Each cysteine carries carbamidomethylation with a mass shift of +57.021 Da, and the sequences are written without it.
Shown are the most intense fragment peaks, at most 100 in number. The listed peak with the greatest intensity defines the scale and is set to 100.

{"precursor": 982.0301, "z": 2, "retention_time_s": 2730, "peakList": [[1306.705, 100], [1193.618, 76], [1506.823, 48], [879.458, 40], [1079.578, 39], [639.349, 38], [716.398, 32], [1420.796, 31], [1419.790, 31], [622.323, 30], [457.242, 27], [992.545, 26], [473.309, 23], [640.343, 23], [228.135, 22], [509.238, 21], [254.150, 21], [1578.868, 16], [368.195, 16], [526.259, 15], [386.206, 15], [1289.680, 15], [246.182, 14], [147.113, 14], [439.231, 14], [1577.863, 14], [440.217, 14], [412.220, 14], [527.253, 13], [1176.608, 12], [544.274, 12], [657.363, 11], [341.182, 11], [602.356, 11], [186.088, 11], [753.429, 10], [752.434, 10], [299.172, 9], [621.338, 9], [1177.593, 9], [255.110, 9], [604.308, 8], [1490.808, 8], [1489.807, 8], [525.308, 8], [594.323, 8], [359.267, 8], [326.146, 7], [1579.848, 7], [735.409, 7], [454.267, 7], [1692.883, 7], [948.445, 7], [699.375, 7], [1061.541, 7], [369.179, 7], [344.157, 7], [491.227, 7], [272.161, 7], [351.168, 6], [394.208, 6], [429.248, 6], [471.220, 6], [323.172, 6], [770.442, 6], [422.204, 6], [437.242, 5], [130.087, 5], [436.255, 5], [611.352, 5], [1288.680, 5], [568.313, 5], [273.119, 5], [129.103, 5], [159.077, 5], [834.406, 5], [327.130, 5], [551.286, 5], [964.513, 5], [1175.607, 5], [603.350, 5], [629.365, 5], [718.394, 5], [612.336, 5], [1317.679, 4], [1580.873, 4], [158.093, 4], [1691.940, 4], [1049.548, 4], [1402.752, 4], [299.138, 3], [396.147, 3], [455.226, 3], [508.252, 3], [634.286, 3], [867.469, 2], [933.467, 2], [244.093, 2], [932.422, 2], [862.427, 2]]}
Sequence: GTLNASILNSLYNENLVK (prob. 99%)
Molecular formula: C86H143N23O29
Theoretical neutral mass: 1962.0422 Da
Mass error: +1.8 ppm
Bond coverage: 16 of 17
Protein's organism: Homo sapiens
Measured neutral mass: 1962.046 Da
Order not shown by the fragments: G1-T2
Peak labels: y11 1306.705, y10 1193.618, y13 1506.823, y7 879.458, y9 1079.578, b7-H2O 639.349, y6 716.398, y12 isotope 1420.796, y12 1419.790, b5 457.242, y8 992.545, y4 473.309, int LN 228.135, b3-H2O 254.150, y14 isotope 1578.868, b4-H2O 368.195, b6-H2O 526.259, b4 386.206, y11-NH3 1289.680, y2 246.182, y1 147.113, b5-H2O 439.231, y14 1577.863, b5-NH3 440.217, b6-NH3 527.253, b6 544.274, b7 657.363, y5 602.356, int NA 186.088, b8-H2O 752.434, int LNA 299.172, int NAS-H2O 255.110, y13-NH3 isotope 1490.808, y13-NH3 1489.807, y3 359.267, y6-NH3 699.375, b4-NH3 369.179, b3 272.161, a5 429.248, int NENL 471.220, b8 770.442, y1-NH3 130.087, int NAS 273.119, y1-H2O 129.103, b2 159.077, y10-H2O 1175.607, a7 629.365, int NA-CO 158.093, y12-NH3 1402.752, b9-NH3 867.469, int NE 244.093, y7-NH3 862.427

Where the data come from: Species sampled: Homo sapiens. The fragmentation method was HCD.